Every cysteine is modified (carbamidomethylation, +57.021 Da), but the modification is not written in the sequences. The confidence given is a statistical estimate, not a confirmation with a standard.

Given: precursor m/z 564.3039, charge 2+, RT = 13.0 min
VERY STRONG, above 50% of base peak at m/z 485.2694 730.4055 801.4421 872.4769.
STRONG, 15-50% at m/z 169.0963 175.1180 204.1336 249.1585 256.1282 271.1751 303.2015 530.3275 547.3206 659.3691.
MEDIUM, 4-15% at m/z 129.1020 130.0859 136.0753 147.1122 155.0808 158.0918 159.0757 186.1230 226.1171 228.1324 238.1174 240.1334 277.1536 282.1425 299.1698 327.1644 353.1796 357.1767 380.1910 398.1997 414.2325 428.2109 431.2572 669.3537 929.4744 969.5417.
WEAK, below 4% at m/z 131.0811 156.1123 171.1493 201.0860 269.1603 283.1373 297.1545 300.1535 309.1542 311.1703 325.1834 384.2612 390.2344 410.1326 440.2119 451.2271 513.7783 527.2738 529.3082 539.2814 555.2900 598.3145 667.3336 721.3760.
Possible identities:
1. TGPAAAQ(+0.98)VQVGK, 0.99
Modifications: deamidation on Q7 | Elemental formula: C48H82N14O17 | Calculated mass: 1126.5982 Da | Explained intensity: 76% | Protein: Treacle protein (TCOF1, Q13428) | Position in protein: 459-470 | Organism: Homo sapiens | Neutral mass: 1126.593 Da
Peak labels: 147.1122 -> y1 | 204.1336 -> y2 | 303.2015 -> y3 | 431.2572 -> y4 | 530.3275 -> y5 | 659.3691 -> y6 | 730.4055 -> y7 | 801.4421 -> y8 | 872.4769 -> y9 | 485.2694 -> y10++ | 513.7783 -> y11++ | 159.0757 -> b2 | 256.1282 -> b3 | 327.1644 -> b4 | 398.1997 -> b5 | 129.1020 -> y1-H2O | 130.0859 -> y1-NH3 | 186.1230 -> y2-H2O | 414.2325 -> y4-NH3 | 238.1174 -> b3-H2O | 309.1542 -> b4-H2O | 380.1910 -> b5-H2O | 451.2271 -> b6-H2O | 131.0811 -> a2 | 228.1324 -> a3 | 299.1698 -> a4 | 155.0808 -> int(GP) | 169.0963 -> int(PA) | 201.0860 -> int(AQ(+0.98)) | 226.1171 -> int(GPA) | 240.1334 -> int(PAA) | 297.1545 -> int(GPAA) | 300.1535 -> int(AQ(+0.98)V) | 311.1703 -> int(PAAA) | 357.1767 -> int(Q(+0.98)VQ) | 428.2109 -> int(AQ(+0.98)VQ) | 440.2119 -> int(PAAAQ(+0.98)) | 539.2814 -> int(PAAAQ(+0.98)V)

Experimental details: Sample species: Homo sapiens. Conditions of this sample: run type: fraction series; strain: HEK293; material: cells; dose: 1 mg peptide; fraction: 06. Digested with trypsin. The fragmentation method was HCD.